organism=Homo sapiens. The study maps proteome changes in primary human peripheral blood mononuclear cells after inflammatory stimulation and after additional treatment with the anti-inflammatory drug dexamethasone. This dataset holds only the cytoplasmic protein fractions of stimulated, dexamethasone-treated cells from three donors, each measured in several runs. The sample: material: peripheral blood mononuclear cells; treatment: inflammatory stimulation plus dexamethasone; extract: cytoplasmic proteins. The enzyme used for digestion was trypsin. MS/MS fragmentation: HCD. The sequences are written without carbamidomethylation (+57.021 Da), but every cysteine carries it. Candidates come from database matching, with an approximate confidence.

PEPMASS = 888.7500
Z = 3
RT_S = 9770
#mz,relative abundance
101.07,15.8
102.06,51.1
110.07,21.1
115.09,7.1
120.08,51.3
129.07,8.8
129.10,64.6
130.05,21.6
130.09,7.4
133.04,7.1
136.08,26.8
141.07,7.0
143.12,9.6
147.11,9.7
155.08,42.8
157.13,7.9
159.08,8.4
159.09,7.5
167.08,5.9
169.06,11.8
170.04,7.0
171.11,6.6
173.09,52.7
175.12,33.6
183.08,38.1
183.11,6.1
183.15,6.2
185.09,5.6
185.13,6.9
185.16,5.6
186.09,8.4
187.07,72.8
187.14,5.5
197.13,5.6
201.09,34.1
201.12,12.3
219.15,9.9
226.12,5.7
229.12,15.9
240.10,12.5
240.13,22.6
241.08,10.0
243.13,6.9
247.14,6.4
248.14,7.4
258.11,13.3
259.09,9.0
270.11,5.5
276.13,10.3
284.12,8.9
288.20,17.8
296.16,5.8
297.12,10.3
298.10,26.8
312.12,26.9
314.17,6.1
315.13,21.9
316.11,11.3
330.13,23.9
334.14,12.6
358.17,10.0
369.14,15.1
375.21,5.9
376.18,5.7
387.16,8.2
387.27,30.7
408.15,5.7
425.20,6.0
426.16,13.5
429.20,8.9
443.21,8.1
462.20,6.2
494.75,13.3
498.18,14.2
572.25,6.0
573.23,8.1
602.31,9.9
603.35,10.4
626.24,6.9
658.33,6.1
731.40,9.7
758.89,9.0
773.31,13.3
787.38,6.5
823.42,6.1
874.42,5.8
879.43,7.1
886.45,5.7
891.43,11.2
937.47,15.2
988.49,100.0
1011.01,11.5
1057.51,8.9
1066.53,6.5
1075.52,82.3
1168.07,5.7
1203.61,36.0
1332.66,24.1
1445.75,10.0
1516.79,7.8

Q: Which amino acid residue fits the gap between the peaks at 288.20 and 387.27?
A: Between the peaks lies a gap of 99.07, matching valine (V), for which the residue mass is 99.07.

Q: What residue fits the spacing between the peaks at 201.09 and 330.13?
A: Gap 129.04: glutamate (E), residue mass 129.04.

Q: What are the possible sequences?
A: EAEGEQFVEEALEKSPCQTDVLR
Conf.: 0.99

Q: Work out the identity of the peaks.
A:
y1	175.12
y2	288.20
y3	387.27
y5	603.35
y6	731.40
y7	891.43
y8	988.49
y8²⁺	494.75
y9	1075.52
y10	1203.61
y10²⁺	602.31
y11	1332.66
y12	1445.75
y13	1516.79
y13²⁺	758.89
y14²⁺	823.42
y16²⁺	937.47
y17²⁺	1011.01
y20²⁺	1168.07
b2	201.09
b3	330.13
y9-H2O	1057.51
y18-NH3²⁺	1066.53
b2-H2O	183.08
b3-H2O	312.12
b4-H2O	369.14
b5-H2O	498.18
b6-H2O	626.24
b7-H2O	773.31
a1	102.06
a2	173.09
int. AL-CO	157.13
int. EG-CO	159.08
int. SP-H2O	167.08
int. EG-H2O	169.06
int. SP	185.09
int. AL	185.13
int. EG	187.07
int. VE-CO	201.12
int. FV-CO	219.15
int. VE	229.12
int. EQ-H2O	240.10
int. LE	243.13
int. FV	247.14
int. QF-CO	248.14
int. EQ	258.11
int. QF	276.13
int. GEQ-H2O	297.12
int. EGE-H2O	298.10
int. GEQ	315.13
int. EGE	316.11
int. QFV	375.21
int. FVE	376.18
int. VEEA	429.20
int. EEAL	443.21
int. GEQF	462.20
imm(Q)	101.07
imm(F)	120.08
imm(C(cam))	133.04

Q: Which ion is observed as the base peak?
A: The peak at m/z 988.49 is assigned to y8, which represents the last 8 residues (PCQTDVLR), charge 1+.